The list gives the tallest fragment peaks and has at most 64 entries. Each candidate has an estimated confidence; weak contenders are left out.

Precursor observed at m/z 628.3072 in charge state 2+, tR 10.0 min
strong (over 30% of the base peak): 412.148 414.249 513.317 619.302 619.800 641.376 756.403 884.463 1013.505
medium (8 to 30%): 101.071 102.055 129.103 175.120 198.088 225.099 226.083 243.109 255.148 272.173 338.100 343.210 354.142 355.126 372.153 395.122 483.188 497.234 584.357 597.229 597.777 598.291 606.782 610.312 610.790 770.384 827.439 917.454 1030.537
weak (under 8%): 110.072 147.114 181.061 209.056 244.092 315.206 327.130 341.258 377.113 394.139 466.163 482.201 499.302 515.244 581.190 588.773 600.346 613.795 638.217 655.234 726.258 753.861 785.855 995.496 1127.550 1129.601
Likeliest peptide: QNEGADGAVAAPR
Reliability: 0.99
Molecular formula: C50H82N18O20 | Calculated mass: 1254.5953 Da | Precursor mass error: +3.6 ppm | Backbone bonds with an ion: 12 of 12 | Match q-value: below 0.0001 | From protein: Phosphotransbutyrylase (ptB, Q72EF1) | Location: 21-33 | Neutral mass: 1254.600 Da | Residues the ladder does not order: none
Fragment assignments:
- y1, 175.12
- y2, 272.17
- y3, 343.21
- y4, 414.25
- y5, 513.32
- y6, 584.36
- y7, 641.38
- y8, 756.40
- y9, 827.44
- y10, 884.46
- y11, 1013.51
- y12, 1127.55
- b2, 243.11
- b3, 372.15
- y2-NH3, 255.15
- y11-H2O, 995.50
- b2-H2O, 225.10
- b2-NH3, 226.08
- b3-H2O, 354.14
- b3-NH3, 355.13
- b4-NH3, 412.15
- b5-H2O, 482.20
- b5-NH3, 483.19
- b6-H2O, 597.23
- b7-NH3, 655.23
- a1, 101.07
- p-H2O^2, 619.30
- p-NH3^2, 619.80
- NE internal, 244.09
- immonium E, 102.06

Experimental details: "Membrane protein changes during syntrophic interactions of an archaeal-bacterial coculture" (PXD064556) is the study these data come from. Species listed for the study: Nitratidesulfovibrio vulgaris str. Hildenborough and Methanococcus maripaludis S2. Sample details: material: whole cells; medium: CCMA medium, anaerobic, 37 °C; time: stationary phase. Protein cleavage by trypsin. Spectra from Orbitrap Exploris 480, fragmentation method HCD.